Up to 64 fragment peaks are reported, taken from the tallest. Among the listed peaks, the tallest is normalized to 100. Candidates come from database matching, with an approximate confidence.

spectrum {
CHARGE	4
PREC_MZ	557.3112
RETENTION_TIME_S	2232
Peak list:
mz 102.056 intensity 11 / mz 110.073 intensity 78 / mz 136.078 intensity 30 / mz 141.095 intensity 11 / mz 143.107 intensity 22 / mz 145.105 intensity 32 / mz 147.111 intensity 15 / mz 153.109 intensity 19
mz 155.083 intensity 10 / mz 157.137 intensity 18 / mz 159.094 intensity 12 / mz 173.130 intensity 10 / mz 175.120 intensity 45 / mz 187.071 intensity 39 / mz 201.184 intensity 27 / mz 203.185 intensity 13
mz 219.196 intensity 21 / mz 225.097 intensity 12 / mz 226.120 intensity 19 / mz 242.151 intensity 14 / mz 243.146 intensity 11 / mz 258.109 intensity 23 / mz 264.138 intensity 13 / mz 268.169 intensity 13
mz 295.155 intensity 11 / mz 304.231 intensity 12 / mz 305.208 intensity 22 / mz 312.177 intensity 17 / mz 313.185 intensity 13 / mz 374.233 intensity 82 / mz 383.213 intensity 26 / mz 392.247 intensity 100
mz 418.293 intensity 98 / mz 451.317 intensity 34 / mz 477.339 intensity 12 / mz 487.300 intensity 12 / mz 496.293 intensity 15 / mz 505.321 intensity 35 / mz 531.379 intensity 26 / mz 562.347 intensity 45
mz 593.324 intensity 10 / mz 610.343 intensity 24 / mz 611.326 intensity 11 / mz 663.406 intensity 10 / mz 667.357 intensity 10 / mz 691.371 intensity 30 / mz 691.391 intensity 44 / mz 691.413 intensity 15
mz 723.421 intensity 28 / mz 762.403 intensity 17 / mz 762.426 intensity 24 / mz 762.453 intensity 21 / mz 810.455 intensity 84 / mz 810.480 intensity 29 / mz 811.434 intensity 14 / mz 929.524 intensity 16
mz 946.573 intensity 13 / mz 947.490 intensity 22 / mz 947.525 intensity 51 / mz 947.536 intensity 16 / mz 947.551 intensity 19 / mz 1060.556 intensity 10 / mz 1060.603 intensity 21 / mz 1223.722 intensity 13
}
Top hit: [iTRAQ8plex]-SIGEAIQYLHSINIAHR
P(correct): 0.99
Modifications: an iTRAQ 8-plex tag on the N-terminus
Elemental formula: C92[13C]7H160N29[15N]O28
Precursor error: -3.0 ppm
Intensity explained: 51%
Protein: non-specific serine/threonine protein kinase (MAPKAPK2, A0ABI7W779)
Residues: 171-187
Precursor neutral mass: 2225.216 Da
Ions assigned: 175.120 [y1]; 312.177 [y2]; 383.213 [y3]; 496.293 [y4]; 610.343 [y5]; 723.421 [y6]; 810.455 [y7]; 947.525 [y8]; 1060.603 [y9]; 392.247 [b1]; 505.321 [b2]; 562.347 [b3]; 691.391 [b4]; 762.426 [b5]; 295.155 [y2-NH3]; 593.324 [y5-NH3]; 929.524 [y8-H2O]; 667.357 [y11-H2O(2+)]; 477.339 [a2]; 187.071 [GE internal]; 225.097 [HS internal]; 242.151 [IQ internal]; 258.109 [GEA internal]; 313.185 [AIQ internal]; 102.056 [immonium E]; 110.073 [immonium H]; 136.078 [immonium Y]

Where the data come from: Sample species: Felis catus. Sample conditions: time: 7 days post-infection. The proteins had been digested by trypsin. Data were collected on TripleTOF 5600.